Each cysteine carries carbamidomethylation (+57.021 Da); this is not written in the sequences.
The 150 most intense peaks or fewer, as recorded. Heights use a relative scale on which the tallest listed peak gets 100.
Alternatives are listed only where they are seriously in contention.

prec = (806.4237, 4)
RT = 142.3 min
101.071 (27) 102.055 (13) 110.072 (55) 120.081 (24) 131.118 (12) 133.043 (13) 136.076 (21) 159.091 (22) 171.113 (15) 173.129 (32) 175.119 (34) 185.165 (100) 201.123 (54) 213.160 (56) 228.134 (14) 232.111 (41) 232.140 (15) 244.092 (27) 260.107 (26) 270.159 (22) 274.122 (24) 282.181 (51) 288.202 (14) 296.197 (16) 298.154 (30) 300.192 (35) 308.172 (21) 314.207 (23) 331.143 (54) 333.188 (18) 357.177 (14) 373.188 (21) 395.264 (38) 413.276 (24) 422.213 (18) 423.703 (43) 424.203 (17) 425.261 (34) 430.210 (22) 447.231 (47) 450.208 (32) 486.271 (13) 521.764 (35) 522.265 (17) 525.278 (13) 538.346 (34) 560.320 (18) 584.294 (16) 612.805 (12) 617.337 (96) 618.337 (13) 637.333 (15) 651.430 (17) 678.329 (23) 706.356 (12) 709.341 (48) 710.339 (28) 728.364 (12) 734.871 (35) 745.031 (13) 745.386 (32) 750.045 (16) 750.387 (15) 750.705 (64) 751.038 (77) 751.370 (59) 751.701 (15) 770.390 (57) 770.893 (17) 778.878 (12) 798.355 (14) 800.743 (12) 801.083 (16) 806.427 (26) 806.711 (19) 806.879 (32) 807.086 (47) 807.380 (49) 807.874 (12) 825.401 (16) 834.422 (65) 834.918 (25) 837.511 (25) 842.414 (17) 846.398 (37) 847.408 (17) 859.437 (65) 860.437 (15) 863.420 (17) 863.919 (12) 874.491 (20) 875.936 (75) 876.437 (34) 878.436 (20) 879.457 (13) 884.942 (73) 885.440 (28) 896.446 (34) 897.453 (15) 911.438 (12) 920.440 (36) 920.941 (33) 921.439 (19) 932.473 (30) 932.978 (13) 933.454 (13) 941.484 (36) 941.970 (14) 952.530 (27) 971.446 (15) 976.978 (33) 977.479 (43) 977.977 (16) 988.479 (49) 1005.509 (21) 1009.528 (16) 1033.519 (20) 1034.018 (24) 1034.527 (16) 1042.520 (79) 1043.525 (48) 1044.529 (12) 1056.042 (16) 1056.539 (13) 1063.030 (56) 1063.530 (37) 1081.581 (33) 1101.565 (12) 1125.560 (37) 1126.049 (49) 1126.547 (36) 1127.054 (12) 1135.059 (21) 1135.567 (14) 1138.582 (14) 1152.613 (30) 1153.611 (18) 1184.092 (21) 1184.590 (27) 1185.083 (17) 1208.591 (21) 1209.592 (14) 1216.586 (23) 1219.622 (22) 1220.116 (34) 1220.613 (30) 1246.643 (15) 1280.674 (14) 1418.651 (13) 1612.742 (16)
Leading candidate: VISLICVAVW(+15.99)LINIGHFNDPVHGGSWFR - 0.70
Peak annotations: immonium H (110.072) | immonium F (120.081) | immonium C(cam) (133.043) | immonium W (159.091) | y1 (175.119) | a2 (185.165) | b2 (213.160) | b3-H2O (282.181) | int(ISL-H2O) (296.197) | y4(2+) (298.154) | b3 (300.192) | int(IGH) (308.172) | int(ISL) (314.207) | int(CVA) (331.143) | int(ICV) (373.188) | b4-H2O (395.264) | b4 (413.276) | int(NIGH) (422.213) | y7(2+) (423.703) | y7(2+) isotope (424.203) | int(CVAV) (430.210) | int(LICV) (486.271) | y9(2+) (521.764) | y9(2+) isotope (522.265) | y6 (709.341) | y6 isotope (710.339) | y14-NH3(2+) (798.355) | y7 (846.398) | y7 isotope (847.408) | y15(2+) (863.420) | y15(2+) isotope (863.919) | y16-H2O(2+) (911.438) | y16(2+) (920.440) | y16(2+) isotope (920.941) | y16(2+) 2nd isotope (921.439) | y17(2+) (976.978) | y17(2+) isotope (977.479) | y17(2+) 2nd isotope (977.977) | y18(2+) (1033.519) | y18(2+) isotope (1034.018) | y18(2+) 2nd isotope (1034.527) | y9 (1042.520) | y9 isotope (1043.525) | y9 2nd isotope (1044.529) | y19-H2O(2+) (1125.560) | y20(2+) (1184.092) | y20(2+) isotope (1184.590) | y20(2+) 2nd isotope (1185.083) | y21(2+) (1219.622) | y21(2+) isotope (1220.116) | y21(2+) 2nd isotope (1220.613) | y12 (1418.651) | y14 (1612.742)

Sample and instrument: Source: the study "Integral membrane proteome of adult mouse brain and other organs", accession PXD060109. The sample was prepared from Mus musculus. Recorded for this sample: genotype: wild type; material: skeletal muscle; extract: integral membrane fraction (carbonate-extracted); time: adult. Protease: trypsin.